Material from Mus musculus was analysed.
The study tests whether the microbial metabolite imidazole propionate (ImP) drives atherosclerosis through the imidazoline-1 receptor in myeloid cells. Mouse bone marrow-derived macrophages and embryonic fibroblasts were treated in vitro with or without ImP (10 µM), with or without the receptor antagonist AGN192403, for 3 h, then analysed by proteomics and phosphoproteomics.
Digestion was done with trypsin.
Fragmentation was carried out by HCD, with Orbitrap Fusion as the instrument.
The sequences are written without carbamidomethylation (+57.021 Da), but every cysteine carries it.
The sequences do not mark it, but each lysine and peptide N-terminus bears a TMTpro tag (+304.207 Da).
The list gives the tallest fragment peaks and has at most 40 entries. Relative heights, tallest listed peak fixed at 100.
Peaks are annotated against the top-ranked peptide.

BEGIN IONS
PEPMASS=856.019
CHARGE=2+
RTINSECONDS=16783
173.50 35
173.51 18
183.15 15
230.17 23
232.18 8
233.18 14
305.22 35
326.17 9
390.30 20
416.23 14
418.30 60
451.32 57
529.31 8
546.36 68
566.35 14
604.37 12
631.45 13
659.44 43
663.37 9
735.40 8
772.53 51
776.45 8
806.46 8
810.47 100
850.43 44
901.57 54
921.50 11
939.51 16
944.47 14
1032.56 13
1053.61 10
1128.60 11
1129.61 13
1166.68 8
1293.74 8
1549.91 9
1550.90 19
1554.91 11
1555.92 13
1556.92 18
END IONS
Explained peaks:
ion	m/z
y1 +K	451.32
y2 +D	566.35
y4 +PF	810.47
y5 +E	939.51
y8 +QLL	1293.74
b1 +L	418.30
b2 +Q	546.36
b3 +L	659.44
b4 +L	772.53
b5 +E	901.57
y5-18	921.50
a1	390.30
a3	631.45
whole tag	305.22
Putative peptide: LQLLEPFDK
Assignment confidence: near certain
Mods: only the fixed ones
Molecular formula: C68[13C]14H133N13[15N]4O21
Theoretical neutral mass: 1710.0213 Da
Share of listed intensity explained: 60%
Cleavages seen: 7 of 8
Protein match: Aconitate hydratase, mitochondrial (Aco2, Q99KI0)
Position in protein: 565-573
Measured neutral mass: 1710.023 Da
Order not fixed by the main ion series: P6-F7
Probably co-isolated: GLEMDPIDCTPPEYILPGSR/3 at m/z 855.43, with y4 416.23, y5 529.31, b3 604.37, b5 850.43, y10 1128.60